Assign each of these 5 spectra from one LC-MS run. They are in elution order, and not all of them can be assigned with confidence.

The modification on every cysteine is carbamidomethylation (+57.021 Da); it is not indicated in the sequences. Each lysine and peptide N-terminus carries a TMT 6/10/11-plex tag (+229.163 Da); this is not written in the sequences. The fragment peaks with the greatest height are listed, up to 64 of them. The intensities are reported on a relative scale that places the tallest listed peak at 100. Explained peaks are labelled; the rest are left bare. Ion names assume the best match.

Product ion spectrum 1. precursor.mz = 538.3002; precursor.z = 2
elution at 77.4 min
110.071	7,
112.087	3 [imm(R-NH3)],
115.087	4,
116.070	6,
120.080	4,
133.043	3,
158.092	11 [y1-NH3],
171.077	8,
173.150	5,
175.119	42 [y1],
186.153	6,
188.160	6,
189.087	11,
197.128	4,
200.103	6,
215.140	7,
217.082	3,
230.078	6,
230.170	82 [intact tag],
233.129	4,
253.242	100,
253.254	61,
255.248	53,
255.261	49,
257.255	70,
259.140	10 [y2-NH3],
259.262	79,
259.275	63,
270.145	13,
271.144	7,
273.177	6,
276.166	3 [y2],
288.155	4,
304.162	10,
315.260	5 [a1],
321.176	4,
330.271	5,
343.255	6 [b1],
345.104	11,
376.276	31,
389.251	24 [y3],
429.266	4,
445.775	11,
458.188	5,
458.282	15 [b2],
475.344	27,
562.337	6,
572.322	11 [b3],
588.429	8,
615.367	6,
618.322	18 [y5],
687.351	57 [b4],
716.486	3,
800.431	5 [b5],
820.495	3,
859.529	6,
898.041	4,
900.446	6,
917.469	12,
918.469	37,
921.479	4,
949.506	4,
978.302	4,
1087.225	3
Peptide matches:
* LDNDITR 90%
PTMs: only the fixed ones; From protein: Fumarylacetoacetase (MGAL_10B012253, A0A8B6HBA9); Protein's organism: Mytilus galloprovincialis; Precursor neutral mass: 1074.586 Da

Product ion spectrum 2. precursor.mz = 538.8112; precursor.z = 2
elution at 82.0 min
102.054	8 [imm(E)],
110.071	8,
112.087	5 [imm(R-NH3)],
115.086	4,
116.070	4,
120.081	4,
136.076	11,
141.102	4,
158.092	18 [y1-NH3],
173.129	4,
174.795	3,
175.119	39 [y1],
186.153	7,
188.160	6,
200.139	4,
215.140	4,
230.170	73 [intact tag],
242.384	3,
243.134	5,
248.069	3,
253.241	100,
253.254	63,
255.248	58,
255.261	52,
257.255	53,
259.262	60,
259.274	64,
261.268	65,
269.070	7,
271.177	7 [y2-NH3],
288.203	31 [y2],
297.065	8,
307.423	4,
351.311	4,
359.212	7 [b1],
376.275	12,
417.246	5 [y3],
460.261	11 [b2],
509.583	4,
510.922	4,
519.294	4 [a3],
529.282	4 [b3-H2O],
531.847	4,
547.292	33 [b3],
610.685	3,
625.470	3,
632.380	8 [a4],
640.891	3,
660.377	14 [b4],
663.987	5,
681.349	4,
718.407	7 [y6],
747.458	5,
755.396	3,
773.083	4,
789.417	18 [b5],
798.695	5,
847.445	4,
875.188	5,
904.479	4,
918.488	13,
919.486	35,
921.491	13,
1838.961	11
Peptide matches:
* ETSLELR 85%
PTMs: only the fixed ones; From protein: Meiosis-specific nuclear structural protein 1 (MGAL_10B002829, A0A8B6FQY4); Protein's organism: Mytilus galloprovincialis; Precursor neutral mass: 1075.608 Da

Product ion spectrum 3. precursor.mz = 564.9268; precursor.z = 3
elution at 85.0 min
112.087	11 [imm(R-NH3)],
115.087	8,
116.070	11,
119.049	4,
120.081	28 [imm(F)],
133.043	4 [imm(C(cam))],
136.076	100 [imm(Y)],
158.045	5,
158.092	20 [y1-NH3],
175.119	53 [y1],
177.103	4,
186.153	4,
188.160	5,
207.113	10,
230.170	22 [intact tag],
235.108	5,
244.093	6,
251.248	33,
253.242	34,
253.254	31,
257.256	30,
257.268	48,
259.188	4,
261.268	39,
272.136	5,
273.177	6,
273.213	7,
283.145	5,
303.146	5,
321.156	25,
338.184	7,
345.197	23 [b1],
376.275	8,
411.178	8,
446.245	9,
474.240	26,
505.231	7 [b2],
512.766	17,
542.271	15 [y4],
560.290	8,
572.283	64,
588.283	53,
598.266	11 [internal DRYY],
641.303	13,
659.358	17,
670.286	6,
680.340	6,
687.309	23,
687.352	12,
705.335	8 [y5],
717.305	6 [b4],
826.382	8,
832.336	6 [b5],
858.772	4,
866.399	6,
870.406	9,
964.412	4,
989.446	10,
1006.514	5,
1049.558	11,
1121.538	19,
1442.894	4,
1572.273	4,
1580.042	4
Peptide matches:
* DCPDDRYYGFR 90%
PTMs: only the fixed ones; From protein: Splicing factor, arginine/serine-rich 7 (MGAL_10B021270, A0A8B6FVC3); Protein's organism: Mytilus galloprovincialis; Precursor neutral mass: 1691.759 Da

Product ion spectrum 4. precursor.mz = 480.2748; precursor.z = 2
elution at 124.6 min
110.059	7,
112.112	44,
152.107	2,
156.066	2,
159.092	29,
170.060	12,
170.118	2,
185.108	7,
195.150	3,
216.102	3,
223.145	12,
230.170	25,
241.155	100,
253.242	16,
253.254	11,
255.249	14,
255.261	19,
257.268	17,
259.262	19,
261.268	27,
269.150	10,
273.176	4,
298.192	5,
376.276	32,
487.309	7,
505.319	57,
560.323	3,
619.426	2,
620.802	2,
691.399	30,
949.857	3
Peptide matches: not identified
Precursor neutral mass: 958.535 Da

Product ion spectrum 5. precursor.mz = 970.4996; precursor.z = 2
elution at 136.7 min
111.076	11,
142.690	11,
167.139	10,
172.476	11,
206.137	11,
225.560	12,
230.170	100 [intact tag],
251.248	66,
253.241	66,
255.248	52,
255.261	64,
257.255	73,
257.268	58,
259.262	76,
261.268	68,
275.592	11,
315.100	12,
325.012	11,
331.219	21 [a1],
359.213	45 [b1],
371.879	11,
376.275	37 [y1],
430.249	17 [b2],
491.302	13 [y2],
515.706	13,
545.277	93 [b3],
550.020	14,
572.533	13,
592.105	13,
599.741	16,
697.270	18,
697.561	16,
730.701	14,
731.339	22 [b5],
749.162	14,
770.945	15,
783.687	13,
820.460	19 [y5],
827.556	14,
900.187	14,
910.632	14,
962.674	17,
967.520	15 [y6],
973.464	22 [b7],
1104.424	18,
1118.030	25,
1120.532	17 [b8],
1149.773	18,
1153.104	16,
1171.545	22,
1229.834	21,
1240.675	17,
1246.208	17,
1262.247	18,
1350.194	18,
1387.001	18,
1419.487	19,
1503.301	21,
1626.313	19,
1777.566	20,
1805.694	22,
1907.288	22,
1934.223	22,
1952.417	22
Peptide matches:
* EADGELEFSLEDK 95%
PTMs: only the fixed ones; From protein: ZP domain-containing protein (MGAL_10B052630, A0A8B6FDI6); Protein's organism: Mytilus galloprovincialis; Precursor neutral mass: 1938.985 Da

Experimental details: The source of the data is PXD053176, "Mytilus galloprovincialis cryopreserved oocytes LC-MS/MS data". Origin (species): Mytilus galloprovincialis. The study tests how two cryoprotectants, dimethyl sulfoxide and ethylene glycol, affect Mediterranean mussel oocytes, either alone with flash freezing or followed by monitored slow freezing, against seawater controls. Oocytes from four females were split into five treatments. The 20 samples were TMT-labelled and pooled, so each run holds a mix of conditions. The sample: material: oocytes; multiplexed conditions: seawater control, DMSO 1.5 M, ethylene glycol 1.5 M, each cryoprotectant with flash freezing or monitored slow freezing; fraction: 2. Proteins were cut into peptides with trypsin. Data acquired on LTQ Orbitrap Elite.